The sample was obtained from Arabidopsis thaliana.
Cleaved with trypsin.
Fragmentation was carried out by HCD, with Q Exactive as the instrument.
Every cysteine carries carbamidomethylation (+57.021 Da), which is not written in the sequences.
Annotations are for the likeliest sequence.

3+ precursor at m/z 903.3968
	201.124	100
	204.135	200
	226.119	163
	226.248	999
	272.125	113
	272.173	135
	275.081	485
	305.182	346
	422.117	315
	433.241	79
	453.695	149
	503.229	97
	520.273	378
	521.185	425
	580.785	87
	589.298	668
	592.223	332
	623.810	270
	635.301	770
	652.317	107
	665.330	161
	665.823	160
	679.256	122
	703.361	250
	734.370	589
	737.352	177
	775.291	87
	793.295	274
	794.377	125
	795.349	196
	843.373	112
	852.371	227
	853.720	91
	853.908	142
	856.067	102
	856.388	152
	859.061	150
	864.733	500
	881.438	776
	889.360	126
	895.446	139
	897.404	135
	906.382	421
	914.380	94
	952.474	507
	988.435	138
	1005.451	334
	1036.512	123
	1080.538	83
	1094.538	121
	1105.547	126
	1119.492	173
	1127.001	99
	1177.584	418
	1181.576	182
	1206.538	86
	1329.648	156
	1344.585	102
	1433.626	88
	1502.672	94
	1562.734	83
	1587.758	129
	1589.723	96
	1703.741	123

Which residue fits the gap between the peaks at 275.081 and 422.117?
The spacing of 147.036 matches methionine (M) with oxidation, whose residue mass is 147.035.

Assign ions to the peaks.
204.135 [y2], 305.182 [y3], 433.241 [y4], 520.273 [y5], 635.301 [y6], 734.370 [y7], 881.438 [y8], 952.474 [y9], 1080.538 [y10], 1177.584 [y11], 589.298 [y11++], 1344.585 [y12], 795.349 [y15++], 1703.741 [y16], 852.371 [y16++], 275.081 [b2], 422.117 [b3], 521.185 [b4], 592.223 [b5], 679.256 [b6], 793.295 [b7], 906.382 [b8], 1005.451 [b9], 1119.492 [b10], 580.785 [y11-NH3++], 623.810 [y12-H3PO4++], 775.291 [b7-H2O], 889.360 [b8-NH3], 1433.626 [b14-H3PO4], 226.119 [int(PQ)]

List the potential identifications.
NCM[Oxidation]VASNLVNSGTS[Phospho]PQAFVDSQTGK [secure, 98%]